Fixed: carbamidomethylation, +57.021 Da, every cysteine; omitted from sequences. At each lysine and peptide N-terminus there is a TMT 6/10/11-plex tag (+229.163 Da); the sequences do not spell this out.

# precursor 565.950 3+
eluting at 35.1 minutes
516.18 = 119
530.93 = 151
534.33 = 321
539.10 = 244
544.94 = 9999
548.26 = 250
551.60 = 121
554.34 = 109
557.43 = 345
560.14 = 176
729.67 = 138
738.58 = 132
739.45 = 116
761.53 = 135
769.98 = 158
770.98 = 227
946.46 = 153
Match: QELM[+15.9949]ASMEEARR [50%]; else QELMASM[+15.9949]EEARR [40%]
Protein match: Plectin (Plec, Q9QXS1) | Residues: 2691-2702 | Measured neutral mass: 1694.828 Da
Peak identities (top candidate): none

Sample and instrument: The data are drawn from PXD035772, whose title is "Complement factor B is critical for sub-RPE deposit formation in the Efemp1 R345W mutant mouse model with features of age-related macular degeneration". Source organism: Mus musculus. The digesting enzyme was trypsin. The peptide ions were fragmented by CID; the mass spectrometer was Orbitrap Fusion Lumos. Fragment tolerance: 0.5 m/z.